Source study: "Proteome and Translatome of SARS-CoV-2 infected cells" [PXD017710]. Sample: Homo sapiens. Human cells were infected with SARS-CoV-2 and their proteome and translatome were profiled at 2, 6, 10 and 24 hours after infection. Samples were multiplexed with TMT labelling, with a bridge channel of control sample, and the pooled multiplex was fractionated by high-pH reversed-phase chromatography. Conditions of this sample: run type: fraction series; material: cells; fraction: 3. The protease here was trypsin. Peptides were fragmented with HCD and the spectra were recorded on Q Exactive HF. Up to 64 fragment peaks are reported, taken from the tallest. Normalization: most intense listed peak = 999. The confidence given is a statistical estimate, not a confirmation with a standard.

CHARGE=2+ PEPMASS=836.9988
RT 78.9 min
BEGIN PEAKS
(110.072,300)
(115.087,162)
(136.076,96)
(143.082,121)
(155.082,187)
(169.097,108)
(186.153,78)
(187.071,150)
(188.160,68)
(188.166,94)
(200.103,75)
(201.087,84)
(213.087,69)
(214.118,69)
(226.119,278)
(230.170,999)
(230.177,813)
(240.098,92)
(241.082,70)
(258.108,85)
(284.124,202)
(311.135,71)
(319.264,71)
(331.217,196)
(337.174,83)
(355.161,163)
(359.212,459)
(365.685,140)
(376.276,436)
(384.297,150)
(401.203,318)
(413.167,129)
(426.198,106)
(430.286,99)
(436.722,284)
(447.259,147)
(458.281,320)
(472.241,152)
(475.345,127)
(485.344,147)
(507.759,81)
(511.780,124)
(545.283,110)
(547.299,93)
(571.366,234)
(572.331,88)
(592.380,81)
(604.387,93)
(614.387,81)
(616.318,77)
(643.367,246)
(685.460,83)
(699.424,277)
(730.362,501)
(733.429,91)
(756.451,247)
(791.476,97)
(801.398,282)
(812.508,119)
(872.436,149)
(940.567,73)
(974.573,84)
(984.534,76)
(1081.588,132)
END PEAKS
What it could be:
1. [TMT6plex]-EVLQLQEEVK[TMT6plex] | 0.99
PTMs: a TMT 6/10/11-plex tag on the N-terminus and a TMT 6/10/11-plex tag on K10; Cleavages seen: 9 of 9; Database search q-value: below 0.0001; Taxon: Homo sapiens; Order taken from the database: none
Peak identities:
m/z 376.28: y1
m/z 475.35: y2
m/z 604.39: y3
m/z 733.43: y4
m/z 974.57: y6
m/z 359.21: b1
m/z 458.28: b2
m/z 571.37: b3
m/z 699.42: b4
m/z 812.51: b5
m/z 940.57: b6
m/z 331.22: a1
m/z 430.29: a2
m/z 230.17: cleaved tag